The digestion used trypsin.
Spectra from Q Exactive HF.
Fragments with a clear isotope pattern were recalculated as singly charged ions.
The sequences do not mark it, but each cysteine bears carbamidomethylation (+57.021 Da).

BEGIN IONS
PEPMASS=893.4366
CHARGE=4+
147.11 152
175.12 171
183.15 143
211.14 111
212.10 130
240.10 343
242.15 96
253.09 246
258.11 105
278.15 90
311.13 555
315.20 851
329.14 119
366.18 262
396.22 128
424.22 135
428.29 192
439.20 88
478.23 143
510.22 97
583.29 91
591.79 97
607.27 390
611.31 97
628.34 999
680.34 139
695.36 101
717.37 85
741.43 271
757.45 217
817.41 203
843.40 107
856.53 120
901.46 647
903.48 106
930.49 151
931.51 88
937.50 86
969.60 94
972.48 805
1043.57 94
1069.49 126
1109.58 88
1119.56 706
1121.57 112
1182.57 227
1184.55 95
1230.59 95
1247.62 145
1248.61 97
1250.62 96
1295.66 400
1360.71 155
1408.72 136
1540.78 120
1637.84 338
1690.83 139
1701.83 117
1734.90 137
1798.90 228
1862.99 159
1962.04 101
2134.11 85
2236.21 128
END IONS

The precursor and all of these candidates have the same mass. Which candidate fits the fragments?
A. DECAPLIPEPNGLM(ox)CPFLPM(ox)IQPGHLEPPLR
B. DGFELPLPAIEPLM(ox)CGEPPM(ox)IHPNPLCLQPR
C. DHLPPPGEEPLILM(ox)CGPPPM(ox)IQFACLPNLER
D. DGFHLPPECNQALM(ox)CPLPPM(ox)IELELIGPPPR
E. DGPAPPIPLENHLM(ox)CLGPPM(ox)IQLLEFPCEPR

DHLPPPGEEPLILM(ox)CGPPPM(ox)IQFACLPNLER, option C. Ion types: b and y; matched: 1 for A, 1 for B, 17 for C, 1 for D and 1 for E.

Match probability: 0.98
Annotated peaks: y1 at 175.12, int(LP-CO) at 183.15, int(LP) at 211.14, int(PN) at 212.10, int(IQ) at 242.15, b2 at 253.09, b3 at 366.18, int(PPPM(ox)) at 439.20, y8-NH3^2+ at 478.23, int(PPGEE) at 510.22, int(PPM(ox)IQ) at 583.29, b11^2+ at 591.79, int(PPPGEE) at 607.27, y5-NH3 at 611.31, y5 at 628.34, int(PPPM(ox)IQ) at 680.34, y6 at 741.43, b8 at 843.40, y7 at 901.46, y8 at 972.48, b10 at 1069.49, y9 at 1119.56, b11 at 1182.57, y10-NH3 at 1230.59, y10 at 1247.62, b12 at 1295.66, y11 at 1360.71, y14-CH4SO at 1637.84, y14 at 1701.83, y15-CH4SO at 1734.90, y15 at 1798.90